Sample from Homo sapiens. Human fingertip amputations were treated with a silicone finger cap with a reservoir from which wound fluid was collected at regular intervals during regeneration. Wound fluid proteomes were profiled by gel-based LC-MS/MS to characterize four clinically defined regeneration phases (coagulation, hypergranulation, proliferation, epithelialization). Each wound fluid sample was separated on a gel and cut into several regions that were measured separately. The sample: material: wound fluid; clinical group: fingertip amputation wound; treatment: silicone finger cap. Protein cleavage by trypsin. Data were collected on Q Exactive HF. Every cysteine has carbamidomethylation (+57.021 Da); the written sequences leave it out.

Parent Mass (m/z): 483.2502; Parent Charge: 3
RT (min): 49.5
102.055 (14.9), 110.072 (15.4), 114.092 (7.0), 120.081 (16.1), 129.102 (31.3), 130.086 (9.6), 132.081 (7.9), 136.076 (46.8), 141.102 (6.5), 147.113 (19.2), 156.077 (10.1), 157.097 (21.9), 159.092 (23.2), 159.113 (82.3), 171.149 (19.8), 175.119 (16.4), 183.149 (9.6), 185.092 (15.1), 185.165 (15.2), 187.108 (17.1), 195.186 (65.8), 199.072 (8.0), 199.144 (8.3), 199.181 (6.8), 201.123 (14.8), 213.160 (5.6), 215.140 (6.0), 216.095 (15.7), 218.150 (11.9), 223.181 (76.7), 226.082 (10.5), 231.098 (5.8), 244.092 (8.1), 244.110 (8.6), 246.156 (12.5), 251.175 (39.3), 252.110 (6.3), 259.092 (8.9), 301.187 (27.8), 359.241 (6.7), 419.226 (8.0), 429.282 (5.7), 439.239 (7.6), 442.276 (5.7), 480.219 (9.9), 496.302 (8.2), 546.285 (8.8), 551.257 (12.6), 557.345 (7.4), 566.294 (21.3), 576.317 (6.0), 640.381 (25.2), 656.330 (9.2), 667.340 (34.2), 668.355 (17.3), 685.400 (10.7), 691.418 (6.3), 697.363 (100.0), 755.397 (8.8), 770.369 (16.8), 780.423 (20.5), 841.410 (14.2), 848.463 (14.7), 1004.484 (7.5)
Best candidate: none found
Precursor neutral mass: 1446.729 Da